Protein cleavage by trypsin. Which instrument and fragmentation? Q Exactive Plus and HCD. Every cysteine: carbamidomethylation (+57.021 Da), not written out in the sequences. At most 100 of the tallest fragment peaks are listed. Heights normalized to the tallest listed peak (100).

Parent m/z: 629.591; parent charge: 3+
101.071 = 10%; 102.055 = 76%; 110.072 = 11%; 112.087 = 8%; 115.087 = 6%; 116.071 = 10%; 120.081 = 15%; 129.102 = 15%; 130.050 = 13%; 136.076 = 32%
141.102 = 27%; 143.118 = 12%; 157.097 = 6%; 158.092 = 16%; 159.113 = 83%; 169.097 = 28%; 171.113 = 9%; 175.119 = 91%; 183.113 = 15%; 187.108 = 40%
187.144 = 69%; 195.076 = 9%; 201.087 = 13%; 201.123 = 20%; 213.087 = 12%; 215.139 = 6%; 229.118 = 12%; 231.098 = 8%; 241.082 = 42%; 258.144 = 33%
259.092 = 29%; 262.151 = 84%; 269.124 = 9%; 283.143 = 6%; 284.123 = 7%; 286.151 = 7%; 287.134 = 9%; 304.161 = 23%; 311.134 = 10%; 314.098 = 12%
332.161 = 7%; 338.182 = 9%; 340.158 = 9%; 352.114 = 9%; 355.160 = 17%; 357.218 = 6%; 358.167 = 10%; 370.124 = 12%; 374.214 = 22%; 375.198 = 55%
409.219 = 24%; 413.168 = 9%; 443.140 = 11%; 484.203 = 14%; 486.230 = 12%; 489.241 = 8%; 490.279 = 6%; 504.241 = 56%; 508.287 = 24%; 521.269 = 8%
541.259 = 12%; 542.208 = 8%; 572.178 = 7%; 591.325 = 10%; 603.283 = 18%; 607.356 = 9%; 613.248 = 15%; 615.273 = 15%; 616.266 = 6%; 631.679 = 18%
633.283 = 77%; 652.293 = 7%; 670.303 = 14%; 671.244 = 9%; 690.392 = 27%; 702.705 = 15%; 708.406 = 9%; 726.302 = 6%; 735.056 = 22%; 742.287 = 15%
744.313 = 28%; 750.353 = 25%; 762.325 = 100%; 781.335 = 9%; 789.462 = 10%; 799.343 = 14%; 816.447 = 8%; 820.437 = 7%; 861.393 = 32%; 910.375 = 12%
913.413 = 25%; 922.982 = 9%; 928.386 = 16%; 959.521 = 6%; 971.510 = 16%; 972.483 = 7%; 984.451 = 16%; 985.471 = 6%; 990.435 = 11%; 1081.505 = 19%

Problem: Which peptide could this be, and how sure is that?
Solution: SVAVS[Phospho]DEEEVEEEAER
Chance of being right: 99%
Close rivals: none found

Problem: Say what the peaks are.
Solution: 102.055 is imm(E), 112.087 is imm(R-NH3), 143.118 is VA-CO internal, 158.092 is y1-NH3, 159.113 is a2, 169.097 is b2-H2O, 171.113 is VA internal, 175.119 is y1, 187.108 is b2, 201.087 is EA internal, 201.123 is EV-CO internal, 229.118 is EV internal, 231.098 is EE-CO internal, 241.082 is EE-H2O internal, 258.144 is b3, 259.092 is EE internal, 286.151 is y2-H2O, 287.134 is y2-NH3, 304.161 is y2, 358.167 is y3-NH3, 375.198 is y3, 486.230 is y4-H2O, 504.241 is y4, 541.259 is b6-H3PO4, 615.273 is y5-H2O, 633.283 is y5, 670.303 is b7-H3PO4, 744.313 is y6-H2O, 762.325 is y6, 799.343 is b8-H3PO4, 861.393 is y7, 928.386 is b9-H3PO4, 990.435 is y8

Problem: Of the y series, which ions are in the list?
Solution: y1, y2, y3, y4, y5, y6, y7 and y8.

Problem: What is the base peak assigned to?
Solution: The ion observed at m/z 762.325 is y6. It represents the last 6 residues (EEEAER), charge 1+.

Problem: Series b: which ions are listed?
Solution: b2 and b3.